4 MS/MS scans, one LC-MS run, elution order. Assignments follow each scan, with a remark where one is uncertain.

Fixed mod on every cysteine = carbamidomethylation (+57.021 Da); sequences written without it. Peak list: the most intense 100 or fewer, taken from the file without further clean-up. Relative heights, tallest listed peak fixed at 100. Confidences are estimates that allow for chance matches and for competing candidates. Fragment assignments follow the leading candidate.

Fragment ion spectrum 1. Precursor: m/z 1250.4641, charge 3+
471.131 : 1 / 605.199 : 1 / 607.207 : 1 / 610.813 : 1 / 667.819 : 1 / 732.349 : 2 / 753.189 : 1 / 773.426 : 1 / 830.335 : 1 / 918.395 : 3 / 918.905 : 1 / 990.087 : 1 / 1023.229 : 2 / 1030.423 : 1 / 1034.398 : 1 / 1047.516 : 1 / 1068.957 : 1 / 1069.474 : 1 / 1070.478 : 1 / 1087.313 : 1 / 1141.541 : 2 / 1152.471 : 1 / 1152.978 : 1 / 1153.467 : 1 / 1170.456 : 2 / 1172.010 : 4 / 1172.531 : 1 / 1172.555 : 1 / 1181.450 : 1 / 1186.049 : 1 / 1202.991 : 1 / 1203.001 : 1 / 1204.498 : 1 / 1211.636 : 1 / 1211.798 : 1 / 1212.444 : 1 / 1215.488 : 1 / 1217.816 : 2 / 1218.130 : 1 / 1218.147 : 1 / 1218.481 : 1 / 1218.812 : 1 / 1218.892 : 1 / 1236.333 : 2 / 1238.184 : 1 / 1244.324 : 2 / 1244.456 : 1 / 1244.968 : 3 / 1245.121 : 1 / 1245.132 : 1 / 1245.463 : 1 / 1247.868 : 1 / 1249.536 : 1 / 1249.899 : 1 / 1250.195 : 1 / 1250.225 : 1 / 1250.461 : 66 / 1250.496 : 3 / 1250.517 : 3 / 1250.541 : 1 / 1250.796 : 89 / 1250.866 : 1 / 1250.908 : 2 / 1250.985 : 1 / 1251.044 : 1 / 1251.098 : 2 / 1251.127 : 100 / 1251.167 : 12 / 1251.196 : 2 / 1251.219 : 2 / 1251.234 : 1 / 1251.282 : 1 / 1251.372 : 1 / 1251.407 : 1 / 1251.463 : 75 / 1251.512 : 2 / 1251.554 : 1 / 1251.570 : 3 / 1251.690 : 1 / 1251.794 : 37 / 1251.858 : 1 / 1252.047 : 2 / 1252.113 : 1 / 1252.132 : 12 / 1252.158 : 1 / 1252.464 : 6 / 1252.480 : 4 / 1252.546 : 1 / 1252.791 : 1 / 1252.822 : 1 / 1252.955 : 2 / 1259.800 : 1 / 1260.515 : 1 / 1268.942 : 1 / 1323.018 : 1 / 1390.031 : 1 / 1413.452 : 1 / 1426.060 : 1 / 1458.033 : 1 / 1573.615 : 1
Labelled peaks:
| m/z | ion |
|---|---|
| 773.426 | y7 |
| 667.819 | y13++ |
| 732.349 | y14++ |
| 918.395 | y17++ |
| 1068.957 | y20++ |
| 1152.471 | y21++ |
| 1203.001 | y22++ |
| 1212.444 | y32+++ |
| 605.199 | b5 |
| 1087.313 | b9 |
| 1323.018 | y24-H2O++ |
| 1217.816 | prec-H3PO4+++ |
| 1244.456 | prec-H2O+++ |
| 1250.461 | prec+++ |
| 918.905 | y17++ isotope |
| 1152.978 | y21++ isotope |
| 1218.147 | prec-H3PO4+++ isotope |
| 1218.481 | prec-H3PO4+++ 2nd isotope |
| 1218.812 | prec-H3PO4+++ 3rd isotope |
Matches:
* NSCQDS[Phospho]EADEETS[Phospho]PGFDEQEDGSSSQTANKPSR: 75%
* NS[Phospho]CQDSEADEETS[Phospho]PGFDEQEDGSSSQTANKPSR: 10%
Protein: Poly(ADP-ribose) glycohydrolase (PARG, Q86W56)
Protein positions: 311-343

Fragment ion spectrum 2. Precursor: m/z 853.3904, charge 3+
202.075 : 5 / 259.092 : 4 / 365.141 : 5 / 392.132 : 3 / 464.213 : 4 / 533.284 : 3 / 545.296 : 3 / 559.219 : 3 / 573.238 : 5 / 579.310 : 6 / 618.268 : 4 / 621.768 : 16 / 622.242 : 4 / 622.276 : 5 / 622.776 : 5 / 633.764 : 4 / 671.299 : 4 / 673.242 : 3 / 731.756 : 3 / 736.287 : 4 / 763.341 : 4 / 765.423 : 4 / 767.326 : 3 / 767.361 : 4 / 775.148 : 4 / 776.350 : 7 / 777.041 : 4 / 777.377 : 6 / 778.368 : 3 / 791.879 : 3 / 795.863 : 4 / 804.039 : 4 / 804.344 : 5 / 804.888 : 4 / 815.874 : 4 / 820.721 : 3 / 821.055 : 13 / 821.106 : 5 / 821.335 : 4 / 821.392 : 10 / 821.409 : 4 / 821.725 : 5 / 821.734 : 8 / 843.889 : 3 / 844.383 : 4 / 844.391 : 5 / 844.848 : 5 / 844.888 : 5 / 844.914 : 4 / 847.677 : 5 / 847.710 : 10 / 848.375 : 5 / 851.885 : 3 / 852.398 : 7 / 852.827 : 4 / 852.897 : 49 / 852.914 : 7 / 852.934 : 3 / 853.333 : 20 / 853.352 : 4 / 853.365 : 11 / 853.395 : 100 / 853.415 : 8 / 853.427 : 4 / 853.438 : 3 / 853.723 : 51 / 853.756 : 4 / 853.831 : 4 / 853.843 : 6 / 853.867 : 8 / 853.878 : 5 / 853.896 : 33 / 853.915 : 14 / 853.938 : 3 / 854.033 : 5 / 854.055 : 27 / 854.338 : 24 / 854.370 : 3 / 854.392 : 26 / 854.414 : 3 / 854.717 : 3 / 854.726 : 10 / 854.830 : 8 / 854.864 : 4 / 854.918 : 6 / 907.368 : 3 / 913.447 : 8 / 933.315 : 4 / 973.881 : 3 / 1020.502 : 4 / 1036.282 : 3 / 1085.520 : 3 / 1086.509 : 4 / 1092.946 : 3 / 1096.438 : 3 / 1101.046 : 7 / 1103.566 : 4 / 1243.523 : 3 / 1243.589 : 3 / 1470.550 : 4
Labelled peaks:
| m/z | ion |
|---|---|
| 765.423 | y13++ |
| 1020.502 | y17++ |
| 1470.550 | b12 |
| 907.368 | b15++ |
| 1092.946 | b18++ |
| 820.721 | prec-H3PO4+++ |
| 847.710 | prec-NH3+++ |
Matches:
* MEEESQS[Phospho]QGRDLTLEENQVKK: 70%
* MEEESQSQGRDLT[Phospho]LEENQVKK: 15%
Protein: Structural maintenance of chromosomes protein 1A (SMC1A, Q14683)
Protein positions: 354-374

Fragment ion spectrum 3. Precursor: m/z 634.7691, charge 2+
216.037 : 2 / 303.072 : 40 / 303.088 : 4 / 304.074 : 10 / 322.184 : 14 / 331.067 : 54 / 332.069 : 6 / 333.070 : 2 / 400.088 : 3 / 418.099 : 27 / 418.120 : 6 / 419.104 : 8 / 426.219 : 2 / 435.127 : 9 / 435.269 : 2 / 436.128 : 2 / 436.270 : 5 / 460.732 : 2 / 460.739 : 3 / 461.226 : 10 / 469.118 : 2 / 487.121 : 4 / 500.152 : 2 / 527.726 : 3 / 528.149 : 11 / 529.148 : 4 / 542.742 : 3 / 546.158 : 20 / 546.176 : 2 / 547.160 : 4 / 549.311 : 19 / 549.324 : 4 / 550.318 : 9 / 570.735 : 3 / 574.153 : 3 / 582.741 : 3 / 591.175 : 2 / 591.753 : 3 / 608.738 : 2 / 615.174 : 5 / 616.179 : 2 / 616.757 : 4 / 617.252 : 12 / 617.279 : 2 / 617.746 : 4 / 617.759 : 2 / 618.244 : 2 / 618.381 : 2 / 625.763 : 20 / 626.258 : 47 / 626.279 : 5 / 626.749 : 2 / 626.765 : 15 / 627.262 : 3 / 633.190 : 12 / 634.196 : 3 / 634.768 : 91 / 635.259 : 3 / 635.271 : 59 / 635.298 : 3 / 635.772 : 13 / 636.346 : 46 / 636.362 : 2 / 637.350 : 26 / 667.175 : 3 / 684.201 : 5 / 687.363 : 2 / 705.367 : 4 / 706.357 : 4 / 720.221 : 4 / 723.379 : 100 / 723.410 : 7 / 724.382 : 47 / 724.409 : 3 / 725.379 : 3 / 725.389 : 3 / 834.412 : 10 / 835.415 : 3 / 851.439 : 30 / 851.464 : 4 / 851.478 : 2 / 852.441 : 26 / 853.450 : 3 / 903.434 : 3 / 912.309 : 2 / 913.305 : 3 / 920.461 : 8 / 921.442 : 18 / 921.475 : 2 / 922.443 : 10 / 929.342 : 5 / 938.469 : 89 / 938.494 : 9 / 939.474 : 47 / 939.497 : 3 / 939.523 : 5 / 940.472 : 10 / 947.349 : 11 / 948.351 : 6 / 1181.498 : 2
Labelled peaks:
| m/z | ion |
|---|---|
| 322.184 | y2 |
| 435.269 | y3 |
| 549.311 | y4 |
| 723.379 | y6 |
| 851.439 | y7 |
| 426.219 | y7++ |
| 938.469 | y8 |
| 1181.498 | y9 |
| 331.067 | b2 |
| 418.099 | b3 |
| 546.158 | b4 |
| 720.221 | b6 |
| 947.349 | b8 |
| 705.367 | y6-H2O |
| 706.357 | y6-NH3 |
| 834.412 | y7-NH3 |
| 920.461 | y8-H2O |
| 921.442 | y8-NH3 |
| 460.732 | y8-H2O++ |
| 461.226 | y8-NH3++ |
| 582.741 | y9-NH3++ |
| 400.088 | b3-H2O |
| 528.149 | b4-H2O |
| 615.174 | b5-H2O |
| 929.342 | b8-H2O |
| 303.072 | a2 |
| 625.763 | prec-H2O++ |
| 626.258 | prec-NH3++ |
| 634.768 | prec++ |
| 304.074 | a2 isotope |
| 332.069 | b2 isotope |
| 333.070 | b2 2nd isotope |
| 419.104 | b3 isotope |
| 529.148 | b4-H2O isotope |
| 547.160 | b4 isotope |
| 550.318 | y4 isotope |
| 616.179 | b5-H2O isotope |
| 626.765 | prec-NH3++ isotope |
| 627.262 | prec-NH3++ 2nd isotope |
| 635.271 | prec++ isotope |
| 635.772 | prec++ 2nd isotope |
| 724.382 | y6 isotope |
| 725.379 | y6 2nd isotope |
| 725.389 | y6 2nd isotope |
| 835.415 | y7-NH3 isotope |
| 852.441 | y7 isotope |
| 853.450 | y7 2nd isotope |
| 922.443 | y8-NH3 isotope |
| 939.474 | y8 isotope |
| 940.472 | y8 2nd isotope |
| 948.351 | b8 isotope |
Matches:
* SY[Phospho]SQSSNLFR: 99%
Mods: phosphorylation on Y2
Chemical formula: C51H78N15O21P
Backbone bonds with an ion: 7 of 9
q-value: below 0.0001
Protein: Zinc finger protein 24 (ZNF24, P17028)
Protein positions: 343-352
Stretches of unproven order: F9-R10

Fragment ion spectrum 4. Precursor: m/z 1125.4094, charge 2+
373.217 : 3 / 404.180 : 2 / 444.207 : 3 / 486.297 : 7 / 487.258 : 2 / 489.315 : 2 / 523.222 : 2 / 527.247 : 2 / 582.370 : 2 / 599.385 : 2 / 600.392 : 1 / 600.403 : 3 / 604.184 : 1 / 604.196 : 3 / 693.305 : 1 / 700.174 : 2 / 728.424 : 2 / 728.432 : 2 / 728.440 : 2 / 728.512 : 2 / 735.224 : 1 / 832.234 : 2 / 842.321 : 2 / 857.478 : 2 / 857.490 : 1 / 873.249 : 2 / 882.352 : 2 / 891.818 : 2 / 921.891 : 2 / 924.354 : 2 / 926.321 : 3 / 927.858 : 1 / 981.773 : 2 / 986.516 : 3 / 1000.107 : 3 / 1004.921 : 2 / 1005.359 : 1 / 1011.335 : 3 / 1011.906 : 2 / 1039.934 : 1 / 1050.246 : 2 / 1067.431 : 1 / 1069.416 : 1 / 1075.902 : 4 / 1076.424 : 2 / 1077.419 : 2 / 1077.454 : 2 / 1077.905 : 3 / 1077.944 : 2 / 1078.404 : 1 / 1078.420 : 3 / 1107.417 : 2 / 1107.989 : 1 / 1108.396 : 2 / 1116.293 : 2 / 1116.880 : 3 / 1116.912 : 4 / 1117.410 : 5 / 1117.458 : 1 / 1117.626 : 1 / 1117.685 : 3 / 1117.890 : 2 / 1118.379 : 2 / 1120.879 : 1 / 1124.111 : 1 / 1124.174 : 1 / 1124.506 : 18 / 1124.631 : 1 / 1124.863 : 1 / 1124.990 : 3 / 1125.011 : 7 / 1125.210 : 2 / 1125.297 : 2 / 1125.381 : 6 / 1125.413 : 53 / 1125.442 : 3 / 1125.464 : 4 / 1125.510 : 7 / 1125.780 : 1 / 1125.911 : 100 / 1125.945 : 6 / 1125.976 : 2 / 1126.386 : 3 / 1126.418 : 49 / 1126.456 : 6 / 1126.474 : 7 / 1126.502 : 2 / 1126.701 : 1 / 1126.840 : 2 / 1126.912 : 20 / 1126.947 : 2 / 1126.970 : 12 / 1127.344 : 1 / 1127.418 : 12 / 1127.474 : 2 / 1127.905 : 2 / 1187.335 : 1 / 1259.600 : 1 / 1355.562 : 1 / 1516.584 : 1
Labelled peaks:
| m/z | ion |
|---|---|
| 486.297 | y4 |
| 599.385 | y5 |
| 728.432 | y6 |
| 857.478 | y7 |
| 986.516 | y8 |
| 1355.562 | y11 |
| 735.224 | b6 |
| 582.370 | y5-NH3 |
| 1076.424 | prec-H3PO4++ |
| 1116.912 | prec-NH3++ |
| 1125.413 | prec++ |
| 600.392 | y5 isotope |
| 1117.410 | prec-NH3++ isotope |
Matches:
* QDCCGNCSDS[Phospho]EEELPTRL: 50%
* QDCCGNCS[Phospho]DSEEELPTRL: 40%
Protein: G protein-coupled receptor kinase 6 (GRK6, P43250)
Protein positions: 559-576

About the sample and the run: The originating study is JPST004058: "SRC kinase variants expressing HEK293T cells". The origin of the sample is Homo sapiens. The sample: strain: HEK293T; material: cell lysate; extract: TiO2 phosphopeptide enrichment. The enzyme used for digestion was trypsin.